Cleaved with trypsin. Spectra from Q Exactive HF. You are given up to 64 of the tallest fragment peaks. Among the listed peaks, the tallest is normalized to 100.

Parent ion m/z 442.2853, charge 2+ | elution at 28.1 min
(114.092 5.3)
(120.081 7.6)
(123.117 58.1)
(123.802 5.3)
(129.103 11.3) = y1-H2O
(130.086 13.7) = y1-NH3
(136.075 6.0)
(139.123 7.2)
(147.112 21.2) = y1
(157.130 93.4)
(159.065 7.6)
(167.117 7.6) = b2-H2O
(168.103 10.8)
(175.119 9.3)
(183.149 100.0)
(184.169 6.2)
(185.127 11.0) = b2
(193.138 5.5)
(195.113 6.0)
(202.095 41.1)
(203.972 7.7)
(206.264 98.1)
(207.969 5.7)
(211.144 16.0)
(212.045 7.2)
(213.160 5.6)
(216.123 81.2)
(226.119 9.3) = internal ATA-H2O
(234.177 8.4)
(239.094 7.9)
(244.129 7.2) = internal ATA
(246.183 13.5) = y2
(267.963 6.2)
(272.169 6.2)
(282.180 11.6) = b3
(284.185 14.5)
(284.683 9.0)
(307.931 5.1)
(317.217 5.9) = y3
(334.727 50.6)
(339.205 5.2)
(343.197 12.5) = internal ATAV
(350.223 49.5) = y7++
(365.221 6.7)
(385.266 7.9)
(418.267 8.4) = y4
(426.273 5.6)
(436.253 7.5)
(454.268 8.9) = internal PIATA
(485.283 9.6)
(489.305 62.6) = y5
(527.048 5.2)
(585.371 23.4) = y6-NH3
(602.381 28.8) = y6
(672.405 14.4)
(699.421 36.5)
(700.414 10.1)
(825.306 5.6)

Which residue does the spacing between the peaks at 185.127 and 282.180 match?
The distance between the peaks is 97.053, which fits the residue mass of proline (P), 97.053.

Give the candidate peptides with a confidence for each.
AIPIATAVK
Confidence: secure
Runners-up: nothing close

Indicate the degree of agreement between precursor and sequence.
By calculation the m/z is 442.2842, which means an error of +2.5 ppm.

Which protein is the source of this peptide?
2-keto acid:ferredoxin oxidoreductase subunit beta (PF0753, Q8U2S7), residues 74 to 82.

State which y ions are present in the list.
y1, y2, y3, y4, y5, y6 and y7.